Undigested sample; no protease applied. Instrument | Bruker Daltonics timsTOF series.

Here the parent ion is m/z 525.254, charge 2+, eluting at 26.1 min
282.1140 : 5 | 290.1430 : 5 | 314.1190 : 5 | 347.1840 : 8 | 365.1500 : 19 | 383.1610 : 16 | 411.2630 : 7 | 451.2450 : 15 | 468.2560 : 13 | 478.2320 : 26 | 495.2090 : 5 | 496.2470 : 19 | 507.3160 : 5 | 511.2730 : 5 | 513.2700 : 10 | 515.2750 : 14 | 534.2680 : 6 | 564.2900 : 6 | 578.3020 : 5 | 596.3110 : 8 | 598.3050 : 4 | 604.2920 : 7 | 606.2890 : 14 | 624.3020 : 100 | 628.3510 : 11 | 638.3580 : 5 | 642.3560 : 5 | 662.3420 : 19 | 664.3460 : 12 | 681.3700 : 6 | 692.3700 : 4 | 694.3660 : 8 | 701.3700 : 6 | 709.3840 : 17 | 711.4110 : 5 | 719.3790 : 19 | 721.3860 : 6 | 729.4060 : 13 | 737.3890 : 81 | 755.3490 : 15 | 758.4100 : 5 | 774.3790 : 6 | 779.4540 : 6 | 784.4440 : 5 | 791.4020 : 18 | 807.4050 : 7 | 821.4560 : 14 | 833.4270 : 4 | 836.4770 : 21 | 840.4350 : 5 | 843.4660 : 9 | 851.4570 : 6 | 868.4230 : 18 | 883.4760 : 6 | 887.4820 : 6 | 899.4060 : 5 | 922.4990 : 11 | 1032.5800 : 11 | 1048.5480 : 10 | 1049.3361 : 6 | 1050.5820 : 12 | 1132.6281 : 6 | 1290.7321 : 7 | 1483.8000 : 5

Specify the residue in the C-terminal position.
The residue is tyrosine (Y).

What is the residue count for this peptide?
The peptide has 9 residues.

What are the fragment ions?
{"282.1140": "b3 +GSH", "383.1610": "b4 +T", "496.2470": "b5 +I", "624.3020": "b6 +Q", "737.3890": "b7 +I", "868.4230": "b8 +M", "365.1500": "b4-H2O", "478.2320": "b5-H2O", "606.2890": "b6-H2O", "719.3790": "b7-H2O", "468.2560": "a5", "596.3110": "a6", "709.3840": "a7", "840.4350": "a8"}

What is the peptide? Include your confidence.
* GSHTIQIMY, probability 99%